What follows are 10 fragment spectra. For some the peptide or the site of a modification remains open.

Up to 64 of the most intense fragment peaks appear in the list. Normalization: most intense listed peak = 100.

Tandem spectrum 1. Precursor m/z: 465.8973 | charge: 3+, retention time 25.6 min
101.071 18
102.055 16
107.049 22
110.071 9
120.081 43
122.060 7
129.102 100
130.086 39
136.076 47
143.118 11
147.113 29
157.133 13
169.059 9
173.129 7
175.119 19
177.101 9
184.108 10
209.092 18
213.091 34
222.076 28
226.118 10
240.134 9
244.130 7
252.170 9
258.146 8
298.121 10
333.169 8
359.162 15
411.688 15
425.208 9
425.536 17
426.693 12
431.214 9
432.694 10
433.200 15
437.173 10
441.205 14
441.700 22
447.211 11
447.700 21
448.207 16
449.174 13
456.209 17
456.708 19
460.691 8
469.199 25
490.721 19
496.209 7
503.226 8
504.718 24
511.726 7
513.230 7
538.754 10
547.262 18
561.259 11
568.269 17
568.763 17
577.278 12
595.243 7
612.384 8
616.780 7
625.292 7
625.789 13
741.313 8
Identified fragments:
immonium Q: 101.071
immonium E: 102.055
y1-H2O: 129.102
y1-NH3: 130.086
y1: 147.113
b2-NH3: 226.118
y2-NH3: 258.146
b7++: 411.688
y8-H2O++: 447.211
y8-NH3++: 447.700
y8++: 456.209
y8++ M+1: 456.708
b8-NH3++: 460.691
b8++: 469.199
b9-NH3++: 496.209
b9++: 504.718
y9-H2O++: 511.726
b10++: 561.259
y10-H2O++: 568.269
y10-NH3++: 568.763
y10++: 577.278
b11-NH3++: 616.780
b11++: 625.292
y6: 741.313
Interpretation: NKLEGLEDALQK + a calcium ion in place of two protons (+37.947 Da) (site open)
Confidence: 90%

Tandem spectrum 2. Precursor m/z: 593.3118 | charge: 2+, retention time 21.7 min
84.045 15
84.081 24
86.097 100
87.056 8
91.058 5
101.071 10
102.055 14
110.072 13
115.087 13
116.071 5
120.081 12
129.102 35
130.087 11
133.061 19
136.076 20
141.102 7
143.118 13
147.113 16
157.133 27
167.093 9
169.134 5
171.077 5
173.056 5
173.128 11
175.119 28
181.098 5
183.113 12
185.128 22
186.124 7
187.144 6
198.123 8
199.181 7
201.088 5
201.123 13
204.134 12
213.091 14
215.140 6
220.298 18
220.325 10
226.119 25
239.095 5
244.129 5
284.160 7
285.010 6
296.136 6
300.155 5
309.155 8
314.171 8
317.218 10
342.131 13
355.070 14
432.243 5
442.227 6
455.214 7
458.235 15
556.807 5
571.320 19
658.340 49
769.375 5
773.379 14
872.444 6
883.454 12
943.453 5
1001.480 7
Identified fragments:
immonium E-H2O: 84.045
immonium K-NH3: 84.081
immonium L/I: 86.097
immonium Q: 101.071
immonium E: 102.055
y1-H2O: 129.102
y1-NH3: 130.087
y1: 147.113
a2: 173.128
b2-H2O: 183.113
y2-H2O: 186.124
b2: 201.123
y2: 204.134
b3-H2O: 284.160
y3: 317.218
internal PED: 342.131
y4: 432.243
y8++: 442.227
internal PEDI: 455.214
y6: 658.340
y7-NH3: 769.375
y8: 883.454
Interpretation: LSTPQPEDIGK at M+1
Confidence: 99%
Organism: Plasmodium falciparum

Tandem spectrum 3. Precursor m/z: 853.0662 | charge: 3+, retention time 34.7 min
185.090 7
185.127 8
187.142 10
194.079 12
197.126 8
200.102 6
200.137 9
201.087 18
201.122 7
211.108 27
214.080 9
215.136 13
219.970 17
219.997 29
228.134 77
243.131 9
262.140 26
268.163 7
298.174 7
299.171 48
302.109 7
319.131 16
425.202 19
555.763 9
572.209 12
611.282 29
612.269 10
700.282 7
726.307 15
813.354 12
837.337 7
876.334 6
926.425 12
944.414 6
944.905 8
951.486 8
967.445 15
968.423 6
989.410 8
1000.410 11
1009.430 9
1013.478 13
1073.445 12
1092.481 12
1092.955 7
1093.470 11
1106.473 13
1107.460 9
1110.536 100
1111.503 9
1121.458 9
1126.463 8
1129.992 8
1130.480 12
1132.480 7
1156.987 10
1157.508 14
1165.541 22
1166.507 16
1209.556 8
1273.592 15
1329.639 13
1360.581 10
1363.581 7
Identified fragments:
a2: 200.137
b2-NH3: 211.108
b2: 228.134
y2: 262.140
b3: 299.171
y3: 425.202
y4: 611.282
y5: 726.307
y6-NH3: 837.337
y7: 967.445
b10: 1106.473
y19++: 1165.541
Interpretation: VQALEEANNDLENKIQDWYDK + a sodium ion in place of a proton (+21.982 Da) (site open)
Confidence: 40%

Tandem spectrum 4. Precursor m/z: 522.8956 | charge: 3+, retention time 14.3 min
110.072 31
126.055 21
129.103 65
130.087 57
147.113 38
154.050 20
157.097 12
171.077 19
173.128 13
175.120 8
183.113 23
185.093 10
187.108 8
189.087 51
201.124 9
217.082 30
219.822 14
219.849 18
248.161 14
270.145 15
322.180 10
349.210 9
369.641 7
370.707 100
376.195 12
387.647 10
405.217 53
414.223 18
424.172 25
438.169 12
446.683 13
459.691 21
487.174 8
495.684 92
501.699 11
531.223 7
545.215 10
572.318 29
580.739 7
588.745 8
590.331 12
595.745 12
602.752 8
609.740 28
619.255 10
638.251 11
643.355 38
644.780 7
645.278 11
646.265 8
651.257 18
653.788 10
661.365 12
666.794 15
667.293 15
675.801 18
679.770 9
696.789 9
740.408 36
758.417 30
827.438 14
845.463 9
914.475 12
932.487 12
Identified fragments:
immonium H: 110.072
y1-H2O: 129.103
y1-NH3: 130.087
y1: 147.113
a2: 189.087
b2: 217.082
y2: 248.161
y3: 349.210
b8-NH3++: 487.174
b8++: 495.684
b9++: 545.215
b10++: 609.740
y10++: 619.255
b11-H2O++: 651.257
y11-H2O++: 666.794
y11-NH3++: 667.293
y11++: 675.801
Interpretation: SELNQQHDVETTK, carrying a calcium ion in place of two protons (+37.947 Da) at an undetermined site
Confidence: 90%
Organism: Plasmodium falciparum

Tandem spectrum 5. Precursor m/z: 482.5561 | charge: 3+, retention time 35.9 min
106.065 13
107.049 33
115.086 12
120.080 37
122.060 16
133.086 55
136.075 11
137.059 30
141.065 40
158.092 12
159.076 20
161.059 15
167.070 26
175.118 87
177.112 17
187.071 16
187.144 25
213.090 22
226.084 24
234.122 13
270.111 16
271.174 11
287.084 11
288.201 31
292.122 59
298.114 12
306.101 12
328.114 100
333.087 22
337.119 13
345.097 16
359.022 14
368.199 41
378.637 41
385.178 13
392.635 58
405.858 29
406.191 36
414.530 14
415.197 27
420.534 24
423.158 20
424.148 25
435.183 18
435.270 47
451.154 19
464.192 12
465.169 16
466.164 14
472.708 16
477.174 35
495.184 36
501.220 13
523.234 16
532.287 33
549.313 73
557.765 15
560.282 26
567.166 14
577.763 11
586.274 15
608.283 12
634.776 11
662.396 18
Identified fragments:
immonium F: 120.080
y1-NH3: 158.092
a2: 159.076
y1: 175.118
b2: 187.071
b3-H2O: 270.111
y2-NH3: 271.174
y2: 288.201
y6-H2O++: 406.191
y6++: 415.197
y10+++: 420.534
y3: 435.270
y7-NH3++: 464.192
y7++: 472.708
y8++: 523.234
y4-NH3: 532.287
y4: 549.313
y5: 662.396
Interpretation: ADTLTDEINFLR + a calcium ion in place of two protons (+37.947 Da) (site open)
Confidence: 90%

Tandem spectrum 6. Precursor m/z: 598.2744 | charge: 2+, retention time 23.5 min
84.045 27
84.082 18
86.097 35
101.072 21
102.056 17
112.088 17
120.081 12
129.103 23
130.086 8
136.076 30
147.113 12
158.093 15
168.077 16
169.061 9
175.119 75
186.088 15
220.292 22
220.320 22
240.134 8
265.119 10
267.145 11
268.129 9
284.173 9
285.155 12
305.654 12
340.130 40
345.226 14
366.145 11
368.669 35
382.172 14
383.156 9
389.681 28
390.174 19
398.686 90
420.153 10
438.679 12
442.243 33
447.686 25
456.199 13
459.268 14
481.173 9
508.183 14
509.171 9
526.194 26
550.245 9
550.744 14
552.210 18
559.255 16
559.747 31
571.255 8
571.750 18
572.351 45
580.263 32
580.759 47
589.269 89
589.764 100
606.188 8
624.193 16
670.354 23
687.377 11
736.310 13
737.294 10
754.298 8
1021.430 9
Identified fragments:
immonium Q-NH3: 84.045
immonium L/I: 86.097
a1: 101.072
immonium R-NH3: 112.088
a2: 158.093
b2-H2O: 168.077
b2-NH3: 169.061
y1: 175.119
b2: 186.088
b3-H2O: 267.145
b3-NH3: 268.129
b3: 285.155
y3: 345.226
y4-NH3: 442.243
y8-NH3++: 447.686
y8++: 456.199
y4: 459.268
a5: 481.173
b5: 509.171
y5: 572.351
precursor-H2O++: 589.269
precursor-NH3++: 589.764
b6-H2O: 606.188
b6: 624.193
y6-NH3: 670.354
y6: 687.377
b10: 1021.430
Interpretation: QGVDADINGLR and a calcium ion in place of two protons (+37.947 Da), position not fixed by the fragments
Confidence: 90%
Organism: Homo sapiens

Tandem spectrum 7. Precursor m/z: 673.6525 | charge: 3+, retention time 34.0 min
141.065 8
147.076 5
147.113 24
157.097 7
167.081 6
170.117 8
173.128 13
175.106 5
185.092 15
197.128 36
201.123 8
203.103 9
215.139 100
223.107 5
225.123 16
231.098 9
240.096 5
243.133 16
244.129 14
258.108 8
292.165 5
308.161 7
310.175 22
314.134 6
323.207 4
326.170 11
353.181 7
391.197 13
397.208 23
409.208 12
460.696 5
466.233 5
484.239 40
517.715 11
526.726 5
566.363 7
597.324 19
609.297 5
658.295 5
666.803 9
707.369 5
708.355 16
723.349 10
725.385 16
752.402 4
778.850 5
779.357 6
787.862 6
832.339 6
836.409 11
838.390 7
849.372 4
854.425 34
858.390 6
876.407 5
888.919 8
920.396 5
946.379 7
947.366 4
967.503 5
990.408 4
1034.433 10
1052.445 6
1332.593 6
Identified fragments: no assignments
Interpretation: no peptide assigned

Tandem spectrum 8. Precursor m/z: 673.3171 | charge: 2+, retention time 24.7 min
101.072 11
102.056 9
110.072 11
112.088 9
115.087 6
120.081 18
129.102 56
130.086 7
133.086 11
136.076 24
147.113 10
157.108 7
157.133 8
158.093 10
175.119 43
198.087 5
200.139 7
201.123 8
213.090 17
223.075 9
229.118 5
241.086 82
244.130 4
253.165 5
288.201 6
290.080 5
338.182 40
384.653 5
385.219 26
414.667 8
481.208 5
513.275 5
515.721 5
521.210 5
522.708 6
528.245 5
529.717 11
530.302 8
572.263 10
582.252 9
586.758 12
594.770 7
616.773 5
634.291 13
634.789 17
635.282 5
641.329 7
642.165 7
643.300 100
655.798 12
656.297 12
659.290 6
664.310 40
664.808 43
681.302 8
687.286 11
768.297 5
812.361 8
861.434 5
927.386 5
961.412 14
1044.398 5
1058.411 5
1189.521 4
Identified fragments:
immonium Q: 101.072
immonium E: 102.056
immonium R-NH3: 112.088
immonium F: 120.081
y1-H2O: 157.108
y1-NH3: 158.093
y1: 175.119
y2: 288.201
y3-NH3: 385.219
y4-NH3: 513.275
b8-NH3++: 521.210
b8++: 529.717
y4: 530.302
y9++: 616.773
y5-H2O: 641.329
a5: 659.290
precursor-H2O++: 664.310
precursor-NH3++: 664.808
b5: 687.286
b8: 1058.411
Interpretation: IKFEMEQNLR with a calcium ion in place of two protons (+37.947 Da); the site is not settled
Confidence: 90%
Organism: Homo sapiens

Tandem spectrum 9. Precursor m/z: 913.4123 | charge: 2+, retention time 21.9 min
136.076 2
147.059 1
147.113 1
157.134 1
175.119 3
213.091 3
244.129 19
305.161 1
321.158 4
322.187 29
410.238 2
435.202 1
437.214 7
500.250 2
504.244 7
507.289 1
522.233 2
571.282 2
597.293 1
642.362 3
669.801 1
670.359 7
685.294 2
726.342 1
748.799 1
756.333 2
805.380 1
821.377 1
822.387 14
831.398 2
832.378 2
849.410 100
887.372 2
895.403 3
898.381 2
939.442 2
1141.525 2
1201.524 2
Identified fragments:
immonium Y: 136.076
y1: 147.113
a2: 157.134
y2: 321.158
y3: 435.202
y4: 522.233
y11++: 669.801
y5: 685.294
b7: 726.342
y6: 756.333
y7: 887.372
b9: 939.442
b11: 1141.525
y10: 1201.524
Interpretation: ALDTSHTNVMAYSNC(pam)K
Confidence: 75%

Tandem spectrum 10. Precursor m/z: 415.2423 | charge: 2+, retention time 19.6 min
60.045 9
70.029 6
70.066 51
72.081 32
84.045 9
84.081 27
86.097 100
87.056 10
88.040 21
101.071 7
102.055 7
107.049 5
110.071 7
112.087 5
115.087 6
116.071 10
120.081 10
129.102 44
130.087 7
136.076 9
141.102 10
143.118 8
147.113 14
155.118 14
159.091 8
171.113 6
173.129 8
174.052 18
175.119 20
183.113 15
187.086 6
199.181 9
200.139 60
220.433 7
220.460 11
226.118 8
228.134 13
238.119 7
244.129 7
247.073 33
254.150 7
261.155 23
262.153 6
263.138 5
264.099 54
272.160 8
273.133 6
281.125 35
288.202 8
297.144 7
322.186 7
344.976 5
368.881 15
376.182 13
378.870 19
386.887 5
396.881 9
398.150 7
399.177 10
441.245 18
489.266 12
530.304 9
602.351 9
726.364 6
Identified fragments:
immonium K-NH3: 84.081
immonium L/I: 86.097
a1: 87.056
immonium D: 88.040
y1-H2O: 129.102
y1-NH3: 130.087
y1: 147.113
a2: 200.139
b2: 228.134
y2-NH3: 244.129
y2: 261.155
y3: 376.182
y4: 489.266
y5: 602.351
Interpretation: NIILDNK
Confidence: 55%
Could also be: LNLLDNK, probability 25%

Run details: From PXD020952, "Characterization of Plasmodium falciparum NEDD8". This one is from Plasmodium falciparum D10. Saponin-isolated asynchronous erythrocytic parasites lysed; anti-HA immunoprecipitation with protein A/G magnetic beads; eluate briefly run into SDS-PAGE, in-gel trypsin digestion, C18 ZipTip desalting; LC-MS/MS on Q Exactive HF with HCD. Sample conditions: strain: D10; material: asexual erythrocytic stage parasites (saponin-isolated); treatment: anti-HA immunoprecipitation; medium: RPMI1640-albumax in human erythrocytes; time: asynchronous culture; extract: anti-HA immunoprecipitate, in-gel trypsin digest. Protein cleavage by trypsin. MS instrument: Q Exactive HF | fragmentation: HCD.